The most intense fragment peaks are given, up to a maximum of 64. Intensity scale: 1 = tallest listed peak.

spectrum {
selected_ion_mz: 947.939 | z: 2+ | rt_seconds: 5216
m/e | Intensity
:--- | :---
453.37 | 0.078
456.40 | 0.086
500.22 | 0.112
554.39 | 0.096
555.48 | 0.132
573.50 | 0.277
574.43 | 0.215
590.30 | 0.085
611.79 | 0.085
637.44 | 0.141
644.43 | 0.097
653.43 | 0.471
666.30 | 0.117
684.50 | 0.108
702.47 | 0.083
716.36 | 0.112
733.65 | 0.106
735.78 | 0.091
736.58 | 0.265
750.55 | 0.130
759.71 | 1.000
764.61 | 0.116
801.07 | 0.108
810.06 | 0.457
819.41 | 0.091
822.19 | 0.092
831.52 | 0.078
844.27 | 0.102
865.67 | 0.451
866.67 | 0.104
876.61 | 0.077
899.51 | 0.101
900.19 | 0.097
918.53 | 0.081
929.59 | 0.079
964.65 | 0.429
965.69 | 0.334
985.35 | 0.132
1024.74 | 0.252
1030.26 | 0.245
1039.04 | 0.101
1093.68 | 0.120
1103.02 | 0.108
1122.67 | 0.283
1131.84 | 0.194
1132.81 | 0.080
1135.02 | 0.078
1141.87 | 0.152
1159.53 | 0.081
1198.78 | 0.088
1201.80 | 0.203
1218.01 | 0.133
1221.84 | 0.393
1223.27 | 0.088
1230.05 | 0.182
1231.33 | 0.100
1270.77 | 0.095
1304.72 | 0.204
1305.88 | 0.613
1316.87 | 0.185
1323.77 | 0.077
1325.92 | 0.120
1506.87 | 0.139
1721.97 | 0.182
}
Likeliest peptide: EFTPDPDEVEYPSTLR
Reliability: very strong, 99%
PTMs: none | Monoisotopic mass: 1893.8632 Da | Explained intensity: 46% | Precursor neutral mass: 1893.863 Da | Cleavage: one end was not made by the enzyme
Ions assigned:
y5-H2O	555.48
y5	573.50
b5	590.30
y11++	653.43
y6	736.58
y13++	759.71
y14++	810.06
y7	865.67
y7 iso1	866.67
y8	964.65
y8 iso1	965.69
y9	1093.68
b10	1159.53
b11-H2O	1304.72
y11	1305.88
b13	1506.87

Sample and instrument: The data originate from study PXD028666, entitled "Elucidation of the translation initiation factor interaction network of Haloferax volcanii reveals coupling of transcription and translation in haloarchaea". Sample from Haloferax volcanii. Experimental condition: material: cytoplasmic extract, nickel affinity eluate; extract: His6-tag co-affinity isolation, tryptic digest. Enzymatic digestion was performed using trypsin. The instrument in this experiment was LTQ Orbitrap Velos; ions were fragmented by CID. MS2 resolution: low (0.5 m/z tolerance).